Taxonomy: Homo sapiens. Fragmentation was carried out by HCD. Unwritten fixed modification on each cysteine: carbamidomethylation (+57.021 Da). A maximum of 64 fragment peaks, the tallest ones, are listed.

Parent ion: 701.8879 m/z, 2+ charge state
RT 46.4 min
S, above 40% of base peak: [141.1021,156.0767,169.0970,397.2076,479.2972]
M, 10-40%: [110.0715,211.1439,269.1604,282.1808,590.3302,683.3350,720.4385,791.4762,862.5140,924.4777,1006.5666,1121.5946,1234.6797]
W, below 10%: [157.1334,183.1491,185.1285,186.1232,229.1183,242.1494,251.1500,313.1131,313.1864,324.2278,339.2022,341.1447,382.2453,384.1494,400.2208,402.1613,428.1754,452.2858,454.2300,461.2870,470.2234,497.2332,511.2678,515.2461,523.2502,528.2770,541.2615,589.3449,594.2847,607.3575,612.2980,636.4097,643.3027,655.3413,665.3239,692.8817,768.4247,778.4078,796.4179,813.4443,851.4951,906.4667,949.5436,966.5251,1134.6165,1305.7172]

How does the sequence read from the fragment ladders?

The precursor at m/z 701.8879, charge 2+, has a neutral mass of 1401.761 Da.

From the C-terminus, the y series, with water plus one proton (19.018) as its origin:
y1 156.0767: +137.0589 = H
y2 269.1604: +113.0837 = L/I
y3 382.2453: +113.0849 = L/I
y4 479.2972: +97.0519 = P
y5 607.3575: +128.0603 = Q
y6 720.4385: +113.0810 = L/I
y7 791.4762: +71.0377 = A
y8 862.5140: +71.0378 = A
y9 949.5436: +87.0296 = S
y10 1006.5666: +57.0230 = G
y11 1121.5946: +115.0280 = D
y12 1234.6797: +113.0851 = L/I
y13 1305.7172: +71.0375 = A
How far from the last y ion to MH+? 97.05 = P

Here is the b series, read from the N-terminus and starting from a proton (1.007):
b2 169.0970: +168.0897 = possibly A + P
b3 282.1808: +113.0838 = L/I
b4 397.2076: +115.0268 = D
b5 454.2300: +57.0224 = G
b6 541.2615: +87.0315 = S
b7 612.2980: +71.0365 = A
b8 683.3350: +71.0370 = A
b9 796.4179: +113.0829 = L/I
b10 924.4777: +128.0598 = Q
b12 1134.6165: +210.1388 = possibly L/I + P
Subtracting water and the last b ion from MH+: 250.14 = possibly H + L/I

The matched sequence, PALDGSAALQPLLH, has a theoretical mass of 1401.762 Da. The mass differences alone cannot distinguish L from I.

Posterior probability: 99%
Ions assigned:
156.0767: y1
269.1604: y2
382.2453: y3
479.2972: y4
607.3575: y5
720.4385: y6
791.4762: y7
862.5140: y8
949.5436: y9
1006.5666: y10
1121.5946: y11
1234.6797: y12
1305.7172: y13
169.0970: b2
282.1808: b3
397.2076: b4
454.2300: b5
541.2615: b6
612.2980: b7
683.3350: b8
796.4179: b9
924.4777: b10
1134.6165: b12
251.1500: y2-18
461.2870: y4-18
590.3302: y5-17
523.2502: b6-18
594.2847: b7-18
665.3239: b8-18
778.4078: b9-18
906.4667: b10-18
141.1021: a2
655.3413: a8
768.4247: a9
692.8817: precursor-18^2
157.1334: int. AL-28
183.1491: int. PL-28
185.1285: int. AL
211.1439: int. PL
229.1183: int. LD
242.1494: int. LQ
313.1864: int. ALQ
324.2278: int. PLL
339.2022: int. LQP
452.2858: int. LQPL
110.0715: Imm-H